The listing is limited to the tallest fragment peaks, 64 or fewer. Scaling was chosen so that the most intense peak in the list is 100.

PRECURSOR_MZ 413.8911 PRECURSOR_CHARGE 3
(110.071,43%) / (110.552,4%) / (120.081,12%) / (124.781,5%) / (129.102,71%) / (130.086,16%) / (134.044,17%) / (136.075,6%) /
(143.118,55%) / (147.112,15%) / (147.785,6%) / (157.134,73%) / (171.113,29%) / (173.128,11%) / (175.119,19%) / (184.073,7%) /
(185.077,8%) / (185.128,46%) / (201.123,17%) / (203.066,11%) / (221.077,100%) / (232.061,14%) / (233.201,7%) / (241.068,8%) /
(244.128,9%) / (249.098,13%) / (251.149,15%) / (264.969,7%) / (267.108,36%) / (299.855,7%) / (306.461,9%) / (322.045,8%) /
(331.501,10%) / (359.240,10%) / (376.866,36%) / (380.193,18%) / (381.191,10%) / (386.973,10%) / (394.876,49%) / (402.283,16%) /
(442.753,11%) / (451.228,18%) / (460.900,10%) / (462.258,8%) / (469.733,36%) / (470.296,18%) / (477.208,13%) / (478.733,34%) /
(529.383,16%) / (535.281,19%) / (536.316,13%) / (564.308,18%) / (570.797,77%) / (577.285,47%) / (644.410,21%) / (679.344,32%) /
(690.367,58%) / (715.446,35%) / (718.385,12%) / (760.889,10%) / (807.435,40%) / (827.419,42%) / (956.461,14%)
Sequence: VAIEHLDKISD (prob. 99%)
Modifications: none; Formula: C54H90N14O19; Monoisotopic mass: 1238.6507 Da; Explained intensity: 59%; Protein's organism: Homo sapiens; Precursor neutral mass: 1238.651 Da; Order not fixed by the main ion series: K8-I9
Ion assignments: 134.044 is y1, 221.077 is y2, 462.258 is y4, 577.285 is y5, 690.367 is y6, 827.419 is y7, 956.461 is y8, 478.733 is y8++, 535.281 is y9++, 570.797 is y10++, 171.113 is b2, 203.066 is y2-H2O, 469.733 is y8-H2O++, 143.118 is a2, 157.134 is int. AI-CO, 173.128 is int. IS-CO, 185.128 is int. AI, 201.123 is int. IS, 244.128 is int. DK, 249.098 is int. EH-H2O, 251.149 is int. HL, 267.108 is int. EH, 380.193 is int. IEH, 451.228 is int. AIEH, 470.296 is int. LDKI, 110.071 is imm H

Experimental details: Source species: Homo sapiens. Precursors were fragmented using HCD.